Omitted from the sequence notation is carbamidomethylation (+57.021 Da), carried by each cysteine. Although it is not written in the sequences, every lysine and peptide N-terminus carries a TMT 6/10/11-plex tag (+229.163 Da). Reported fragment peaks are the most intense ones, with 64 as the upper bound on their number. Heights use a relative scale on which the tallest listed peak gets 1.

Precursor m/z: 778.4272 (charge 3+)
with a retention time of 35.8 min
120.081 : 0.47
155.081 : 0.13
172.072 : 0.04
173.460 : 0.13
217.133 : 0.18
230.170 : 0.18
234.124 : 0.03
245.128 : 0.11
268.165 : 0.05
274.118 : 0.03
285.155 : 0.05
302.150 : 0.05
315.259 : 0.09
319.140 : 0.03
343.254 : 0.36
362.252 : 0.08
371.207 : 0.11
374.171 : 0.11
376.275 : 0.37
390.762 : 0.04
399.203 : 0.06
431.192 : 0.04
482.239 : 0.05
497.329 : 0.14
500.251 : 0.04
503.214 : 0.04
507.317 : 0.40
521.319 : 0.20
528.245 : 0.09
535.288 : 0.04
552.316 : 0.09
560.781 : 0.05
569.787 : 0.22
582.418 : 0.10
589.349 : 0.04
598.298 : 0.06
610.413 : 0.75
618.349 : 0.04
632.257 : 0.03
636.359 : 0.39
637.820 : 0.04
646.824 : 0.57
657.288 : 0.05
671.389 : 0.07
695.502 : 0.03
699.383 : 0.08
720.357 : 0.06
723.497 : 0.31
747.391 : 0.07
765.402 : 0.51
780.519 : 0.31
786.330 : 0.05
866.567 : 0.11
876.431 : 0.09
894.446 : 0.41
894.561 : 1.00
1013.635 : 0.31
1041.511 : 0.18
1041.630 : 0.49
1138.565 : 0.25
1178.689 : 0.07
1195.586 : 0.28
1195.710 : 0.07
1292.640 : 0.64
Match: LPGLLGNFPGPFEEEMK
Probability: 99%
Mods: only the fixed ones
Calculated mass: 2332.2543 Da
Mass error: +2.3 ppm
Organism: Homo sapiens
Peak assignments:
m/z 894.561: b7
m/z 610.413: b4
m/z 1292.640: y9
m/z 646.824: y9^2+
m/z 765.402: y4
m/z 1041.630: b8
m/z 120.081: imm. F
m/z 894.446: y5
m/z 507.317: y2
m/z 636.359: y3
m/z 376.275: y1
m/z 343.254: b1
m/z 1013.635: a8
m/z 723.497: b5
m/z 780.519: b6
m/z 1195.586: y8
m/z 1138.565: y7
m/z 569.787: y7^2+
m/z 217.133: int FP-CO
m/z 1041.511: y6
m/z 230.170: cleaved tag
m/z 497.329: b3
m/z 155.081: int PG
m/z 866.567: a7
m/z 245.128: int FP
m/z 374.171: int PFE
m/z 582.418: a4
m/z 876.431: y5-H2O
m/z 315.259: a1
m/z 528.245: int PGPFE
m/z 552.316: int PGLLGN
m/z 1195.710: b10
m/z 747.391: y4-H2O
m/z 598.298: y8^2+
m/z 720.357: y10^2+
m/z 399.203: int FPGP
m/z 657.288: int PGPFEE
m/z 285.155: int LGN
m/z 560.781: y7-H2O^2+
m/z 268.165: int PGL
m/z 302.150: int FPG
m/z 618.349: y3-H2O
m/z 172.072: int GN
m/z 503.214: int PFEE
m/z 431.192: int GPFE
m/z 637.820: y9-H2O^2+
m/z 632.257: int PFEEE
m/z 319.140: int GNF
m/z 695.502: a5

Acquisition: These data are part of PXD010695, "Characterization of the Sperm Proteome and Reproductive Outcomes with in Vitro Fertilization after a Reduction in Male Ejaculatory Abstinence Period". Organism(s): Homo sapiens. Digestion of the proteins employed trypsin. Instrument: Orbitrap Fusion (fragmentation by HCD).